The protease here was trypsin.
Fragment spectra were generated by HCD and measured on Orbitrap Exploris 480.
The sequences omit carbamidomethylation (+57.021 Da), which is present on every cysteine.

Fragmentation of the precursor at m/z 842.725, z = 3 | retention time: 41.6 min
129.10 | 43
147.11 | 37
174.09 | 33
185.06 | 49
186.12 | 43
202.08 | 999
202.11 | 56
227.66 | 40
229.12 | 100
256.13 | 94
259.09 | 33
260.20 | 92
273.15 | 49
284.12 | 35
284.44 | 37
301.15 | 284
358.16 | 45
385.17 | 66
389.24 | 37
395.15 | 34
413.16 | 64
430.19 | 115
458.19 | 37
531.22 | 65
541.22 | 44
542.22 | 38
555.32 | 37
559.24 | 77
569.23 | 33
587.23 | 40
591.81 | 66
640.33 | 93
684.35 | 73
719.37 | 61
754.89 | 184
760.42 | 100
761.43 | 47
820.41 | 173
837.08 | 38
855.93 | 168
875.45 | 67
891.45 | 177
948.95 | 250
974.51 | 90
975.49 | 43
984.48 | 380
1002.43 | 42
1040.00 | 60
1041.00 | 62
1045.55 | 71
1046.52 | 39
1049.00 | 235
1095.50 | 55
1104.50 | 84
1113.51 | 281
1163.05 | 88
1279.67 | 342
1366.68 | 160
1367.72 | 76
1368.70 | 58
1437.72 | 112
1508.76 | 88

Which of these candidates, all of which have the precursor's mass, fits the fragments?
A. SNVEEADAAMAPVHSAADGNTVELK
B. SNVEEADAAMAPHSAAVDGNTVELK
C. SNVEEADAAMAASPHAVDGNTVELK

C: SNVEEADAAMAASPHAVDGNTVELK.

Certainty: 99%
Peak annotations:
y1-H2O 129.10
y1 147.11
a2 174.09
b2-NH3 185.06
b2 202.08
int VE 229.12
int ASP 256.13
int EE 259.09
y2 260.20
a3 273.15
b3-NH3 284.12
b3 301.15
int VEE 358.16
y3 389.24
b4-NH3 413.16
b4 430.19
b5-H2O 541.22
b5-NH3 542.22
b5 559.24
y11(2+) 591.81
y12(2+) 640.33
y14(2+) 719.37
y15(2+) 754.89
y7 760.42
y16(2+) 820.41
y17(2+) 855.93
y8 875.45
y18(2+) 891.45
y19(2+) 948.95
y9 974.51
y20(2+) 984.48
y21-H2O(2+) 1040.00
y10 1045.55
y21(2+) 1049.00
y22-H2O(2+) 1104.50
y22(2+) 1113.51
y23(2+) 1163.05
y12 1279.67
y13 1366.68
y14 1437.72
y15 1508.76